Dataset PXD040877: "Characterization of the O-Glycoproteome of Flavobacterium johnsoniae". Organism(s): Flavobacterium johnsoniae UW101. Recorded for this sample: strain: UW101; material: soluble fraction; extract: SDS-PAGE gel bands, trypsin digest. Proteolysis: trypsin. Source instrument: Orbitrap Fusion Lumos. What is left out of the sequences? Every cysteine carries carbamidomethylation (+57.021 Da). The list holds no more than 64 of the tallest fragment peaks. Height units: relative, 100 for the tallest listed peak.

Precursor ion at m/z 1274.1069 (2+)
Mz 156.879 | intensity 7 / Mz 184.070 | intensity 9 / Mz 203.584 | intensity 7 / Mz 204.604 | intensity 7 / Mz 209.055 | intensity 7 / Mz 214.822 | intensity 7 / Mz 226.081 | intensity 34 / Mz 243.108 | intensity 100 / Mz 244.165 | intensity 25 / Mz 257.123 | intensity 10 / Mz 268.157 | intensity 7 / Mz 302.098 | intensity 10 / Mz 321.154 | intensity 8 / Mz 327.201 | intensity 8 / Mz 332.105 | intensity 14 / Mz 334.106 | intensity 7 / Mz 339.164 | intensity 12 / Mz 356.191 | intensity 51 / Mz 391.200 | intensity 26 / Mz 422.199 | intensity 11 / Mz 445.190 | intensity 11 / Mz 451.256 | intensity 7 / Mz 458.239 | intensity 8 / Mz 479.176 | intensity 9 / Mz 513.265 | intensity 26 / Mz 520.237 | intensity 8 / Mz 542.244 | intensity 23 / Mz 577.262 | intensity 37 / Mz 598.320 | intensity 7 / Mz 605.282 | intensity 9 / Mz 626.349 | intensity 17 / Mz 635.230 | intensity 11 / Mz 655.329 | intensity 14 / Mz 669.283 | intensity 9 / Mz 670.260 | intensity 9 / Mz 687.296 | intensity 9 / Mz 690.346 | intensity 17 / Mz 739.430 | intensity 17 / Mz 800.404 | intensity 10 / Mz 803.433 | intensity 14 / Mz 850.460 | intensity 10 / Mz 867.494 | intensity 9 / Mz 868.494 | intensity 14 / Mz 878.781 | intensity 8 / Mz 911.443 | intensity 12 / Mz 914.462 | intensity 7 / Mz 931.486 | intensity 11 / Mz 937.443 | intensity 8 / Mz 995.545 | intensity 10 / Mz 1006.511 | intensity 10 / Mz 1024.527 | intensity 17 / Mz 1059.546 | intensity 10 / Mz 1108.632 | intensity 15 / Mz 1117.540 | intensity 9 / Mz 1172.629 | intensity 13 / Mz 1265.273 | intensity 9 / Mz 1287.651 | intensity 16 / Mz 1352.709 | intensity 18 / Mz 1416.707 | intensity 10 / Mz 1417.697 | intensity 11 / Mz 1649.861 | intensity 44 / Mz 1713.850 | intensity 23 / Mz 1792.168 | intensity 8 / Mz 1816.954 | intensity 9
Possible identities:
#1 NQLTDDFPTVEDIQQLLGEM(+15.99)PK [almost certain]
PTMs: oxidation on M20
Chemical formula: C110H175N27O40S
Calculated mass: 2546.2210 Da
Error: -8.6 ppm
Explained intensity: 70%
Precursor neutral mass: 2546.199 Da
Order not shown by the fragments: N1-Q2, T4-D6, F7-V10, P21-K22
Fragment annotation: 244.17 is y2, 391.20 is y3, 520.24 is y4, 577.26 is y5, 690.35 is y6, 803.43 is y7, 931.49 is y8, 1059.55 is y9, 1172.63 is y10, 1287.65 is y11, 1416.71 is y12, 243.11 is b2, 356.19 is b3, 687.30 is b6, 327.20 is y3-CH4SO, 513.27 is y5-CH4SO, 626.35 is y6-CH4SO, 739.43 is y7-CH4SO, 867.49 is y8-CH4SO, 914.46 is y8-NH3, 995.55 is y9-CH4SO, 1108.63 is y10-CH4SO, 800.40 is y14-NH3++, 1649.86 is y15-CH4SO, 226.08 is b2-NH3, 339.16 is b3-NH3, 669.28 is b6-H2O, 670.26 is b6-NH3, 257.12 is int QQ, 332.11 is int TDD, 334.11 is int GEM(+15.99), 445.19 is int LTDD, 479.18 is int TDDF, 542.24 is int PTVED, 655.33 is int PTVEDI